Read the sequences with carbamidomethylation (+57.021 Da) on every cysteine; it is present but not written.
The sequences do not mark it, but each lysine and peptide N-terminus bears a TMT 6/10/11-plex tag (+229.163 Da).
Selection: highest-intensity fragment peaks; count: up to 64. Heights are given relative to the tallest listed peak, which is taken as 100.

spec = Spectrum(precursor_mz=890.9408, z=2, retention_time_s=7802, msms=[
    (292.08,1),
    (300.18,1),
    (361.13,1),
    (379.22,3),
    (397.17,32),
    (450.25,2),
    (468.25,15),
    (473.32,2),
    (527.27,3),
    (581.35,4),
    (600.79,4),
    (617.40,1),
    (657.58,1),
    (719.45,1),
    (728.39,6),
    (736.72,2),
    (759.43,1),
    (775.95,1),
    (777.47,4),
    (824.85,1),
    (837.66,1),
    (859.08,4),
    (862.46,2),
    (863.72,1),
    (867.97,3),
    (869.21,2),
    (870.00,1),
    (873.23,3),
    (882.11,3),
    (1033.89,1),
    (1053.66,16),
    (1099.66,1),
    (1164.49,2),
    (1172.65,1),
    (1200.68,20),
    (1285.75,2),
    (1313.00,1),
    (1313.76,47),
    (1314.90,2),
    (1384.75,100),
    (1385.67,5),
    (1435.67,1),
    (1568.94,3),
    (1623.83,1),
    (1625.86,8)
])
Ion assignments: 300.18 = y3 | 397.17 = y4 | 468.25 = y5 | 581.35 = y6 | 728.39 = y7 | 777.47 = b4 | 1053.66 = b6 | 1200.68 = b7 | 1313.76 = b8 | 1384.75 = b9 | 1568.94 = b11 | 1625.86 = b12 | 379.22 = y4-18 | 862.46 = a5 | 882.11 = prec-18^2 | 1314.90 = b8+i | 1385.67 = b9+i
Best match: VQCCLYFIAPSGH
Reliability: 99%
Competing matches: nothing close
Formula: C77[13C]4H122N19[15N]O21S2; Calculated mass: 1779.8639 Da; Mass error: +1.7 ppm; Bonds covered: 8 of 12; From protein: Septin-7 (SEPTIN7, Q16181); Position in protein: 158-170; Specificity: one end was not made by the enzyme; Order taken from the database: V1-C4, L5-Y6

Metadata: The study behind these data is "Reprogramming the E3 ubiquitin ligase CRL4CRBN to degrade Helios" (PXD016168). organism=Homo sapiens. Experimental condition: run type: fraction series; strain: Jurkat; material: cells; health: T-cell acute lymphoblastic leukemia cell line; time: 4 hours; tmt channels: vehicle (DMSO) x3, ALV1 1 µM, ALV2 1 µM; fraction: 8. Digest: trypsin. Fragment spectra were generated by CID and measured on Orbitrap Fusion Lumos. Low-resolution MS/MS; allow 0.5 m/z on fragment masses.